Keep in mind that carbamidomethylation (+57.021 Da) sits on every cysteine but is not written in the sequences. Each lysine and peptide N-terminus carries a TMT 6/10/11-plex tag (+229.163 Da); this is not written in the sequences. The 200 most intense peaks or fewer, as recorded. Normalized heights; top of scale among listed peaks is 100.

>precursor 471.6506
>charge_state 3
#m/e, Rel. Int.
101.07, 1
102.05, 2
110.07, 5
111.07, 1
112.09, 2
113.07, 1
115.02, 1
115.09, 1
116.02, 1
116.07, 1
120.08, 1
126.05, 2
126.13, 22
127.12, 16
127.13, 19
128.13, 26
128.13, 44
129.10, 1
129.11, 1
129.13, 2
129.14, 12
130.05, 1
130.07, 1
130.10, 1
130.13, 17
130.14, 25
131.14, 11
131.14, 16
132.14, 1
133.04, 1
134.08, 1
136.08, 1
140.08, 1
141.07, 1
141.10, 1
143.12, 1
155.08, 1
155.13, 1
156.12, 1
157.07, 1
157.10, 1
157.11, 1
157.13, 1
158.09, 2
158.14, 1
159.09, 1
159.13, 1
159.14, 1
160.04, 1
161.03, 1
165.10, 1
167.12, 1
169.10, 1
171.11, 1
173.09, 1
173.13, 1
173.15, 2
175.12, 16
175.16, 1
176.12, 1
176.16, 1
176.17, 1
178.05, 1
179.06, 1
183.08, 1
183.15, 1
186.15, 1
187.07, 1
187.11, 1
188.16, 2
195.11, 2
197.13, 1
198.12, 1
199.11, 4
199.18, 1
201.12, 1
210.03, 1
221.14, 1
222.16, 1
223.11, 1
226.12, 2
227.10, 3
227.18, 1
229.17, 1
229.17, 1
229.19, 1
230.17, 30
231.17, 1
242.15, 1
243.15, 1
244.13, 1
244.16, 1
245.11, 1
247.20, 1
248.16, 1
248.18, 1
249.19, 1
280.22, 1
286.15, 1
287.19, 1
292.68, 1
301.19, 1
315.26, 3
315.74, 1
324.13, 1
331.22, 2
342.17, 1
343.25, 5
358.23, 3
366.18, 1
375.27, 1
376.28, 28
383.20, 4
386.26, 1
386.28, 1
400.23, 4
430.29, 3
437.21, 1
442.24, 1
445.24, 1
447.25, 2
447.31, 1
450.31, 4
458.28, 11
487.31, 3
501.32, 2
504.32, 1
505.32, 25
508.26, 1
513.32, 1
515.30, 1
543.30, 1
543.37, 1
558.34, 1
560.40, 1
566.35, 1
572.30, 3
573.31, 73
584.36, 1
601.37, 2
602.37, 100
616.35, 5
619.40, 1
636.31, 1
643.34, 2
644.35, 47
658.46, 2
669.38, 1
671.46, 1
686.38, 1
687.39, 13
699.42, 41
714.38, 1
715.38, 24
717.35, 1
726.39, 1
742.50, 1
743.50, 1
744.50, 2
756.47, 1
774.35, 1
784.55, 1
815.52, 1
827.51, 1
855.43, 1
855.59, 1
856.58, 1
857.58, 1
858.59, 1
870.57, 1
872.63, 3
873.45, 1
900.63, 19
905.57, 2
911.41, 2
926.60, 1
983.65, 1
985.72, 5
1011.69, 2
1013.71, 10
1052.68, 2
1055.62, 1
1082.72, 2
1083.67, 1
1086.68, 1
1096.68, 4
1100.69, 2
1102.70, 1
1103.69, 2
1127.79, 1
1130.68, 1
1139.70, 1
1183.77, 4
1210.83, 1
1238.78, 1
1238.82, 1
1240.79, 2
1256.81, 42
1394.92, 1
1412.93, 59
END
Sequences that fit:
1. TVLKIPQR: fairly confident
Modifications: only the fixed ones
Chemical formula: C59[13C]8H119N15[15N]2O15
Precursor error: +1.3 ppm
Bond coverage: 6 of 7
Protein match: Mitochondrial inner membrane protein OXA1L (OXA1L, Q15070)
Residues: 340-347
Precursor neutral mass: 1411.930 Da
Matched peaks: 101.07 -> imm(Q), 112.09 -> imm(R-NH3), 126.13 -> reporter, 127.12 -> reporter, 127.13 -> reporter, 128.13 -> reporter, 128.13 -> reporter, 129.11 -> imm(R), 129.13 -> reporter, 129.14 -> reporter, 130.13 -> reporter, 130.14 -> reporter, 131.14 -> reporter, 131.14 -> reporter, 132.14 -> reporter isotope, 157.11 -> y1-H2O, 158.09 -> y1-NH3, 175.12 -> y1, 176.12 -> y1 isotope, 230.17 -> whole tag, 231.17 -> whole tag isotope, 286.15 -> y2-NH3, 331.22 -> b1, 383.20 -> y3-NH3, 400.23 -> y3, 430.29 -> b2, 513.32 -> y4, 543.37 -> b3, 870.57 -> y5, 872.63 -> a4, 900.63 -> b4, 983.65 -> y6, 985.72 -> a5, 1013.71 -> b5, 1082.72 -> y7, 1210.83 -> a7, 1238.82 -> b7, 1412.93 -> precursor

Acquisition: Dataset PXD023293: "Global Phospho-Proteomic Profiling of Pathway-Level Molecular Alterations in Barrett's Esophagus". Sample source (organism): Homo sapiens. Sample details: material: esophageal biopsy; multiplexed: Barrett's esophagus, paired adjacent normal and non-Barrett's control biopsies. Cleavage enzyme: trypsin. Instrument: Q Exactive HF-X. Where isotope peaks gave a fragment's charge, it was converted to its singly charged m/z.